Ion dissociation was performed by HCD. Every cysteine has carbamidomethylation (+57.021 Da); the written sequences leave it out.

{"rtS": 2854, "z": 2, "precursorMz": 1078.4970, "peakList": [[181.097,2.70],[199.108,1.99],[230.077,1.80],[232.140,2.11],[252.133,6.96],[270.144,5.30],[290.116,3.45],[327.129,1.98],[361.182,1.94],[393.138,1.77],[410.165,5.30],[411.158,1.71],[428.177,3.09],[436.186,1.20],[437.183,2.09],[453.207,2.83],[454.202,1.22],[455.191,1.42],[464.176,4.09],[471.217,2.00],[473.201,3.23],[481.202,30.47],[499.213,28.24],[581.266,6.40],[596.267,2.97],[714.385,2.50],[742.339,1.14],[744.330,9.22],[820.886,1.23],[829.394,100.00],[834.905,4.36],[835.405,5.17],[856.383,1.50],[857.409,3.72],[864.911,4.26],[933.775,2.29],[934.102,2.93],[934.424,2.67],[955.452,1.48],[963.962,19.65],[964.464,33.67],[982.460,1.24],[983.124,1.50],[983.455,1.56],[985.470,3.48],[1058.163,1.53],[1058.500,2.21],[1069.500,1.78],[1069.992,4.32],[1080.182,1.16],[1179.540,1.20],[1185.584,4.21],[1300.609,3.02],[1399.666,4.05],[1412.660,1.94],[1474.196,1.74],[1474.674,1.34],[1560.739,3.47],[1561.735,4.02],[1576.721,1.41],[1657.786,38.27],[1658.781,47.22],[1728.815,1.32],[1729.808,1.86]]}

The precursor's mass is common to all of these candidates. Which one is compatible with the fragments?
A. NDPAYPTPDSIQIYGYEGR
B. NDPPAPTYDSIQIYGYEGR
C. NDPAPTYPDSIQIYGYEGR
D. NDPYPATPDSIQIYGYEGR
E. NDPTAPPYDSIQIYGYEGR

Final answer: E, NDPTAPPYDSIQIYGYEGR. Series b and y, matched ions: 13 for A, 13 for B, 15 for C, 13 for D and 21 for E.

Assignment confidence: very strong
Fragment matches: 232.140 [y2], 361.182 [y3], 581.266 [y5], 744.330 [y6], 857.409 [y7], 985.470 [y8], 1185.584 [y10], 1300.609 [y11], 1560.739 [y13], 1657.786 [y14], 829.394 [y14^2+], 1728.815 [y15], 864.911 [y15^2+], 963.962 [y17^2+], 230.077 [b2], 327.129 [b3], 428.177 [b4], 499.213 [b5], 596.267 [b6], 856.383 [b8], 1412.660 [b13], 820.886 [y14-NH3^2+], 955.452 [y17-NH3^2+], 410.165 [b4-H2O], 481.202 [b5-H2O], 471.217 [a5], 1069.500 [precursor-H2O^2+], 1069.992 [precursor-NH3^2+], 181.097 [PT-H2O internal], 199.108 [PT internal], 252.133 [PTA-H2O internal], 270.144 [PTA internal], 473.201 [PPYD internal], 964.464 [y17^2+ isotope], 1561.735 [y13 isotope], 1658.781 [y14 isotope], 1729.808 [y15 isotope]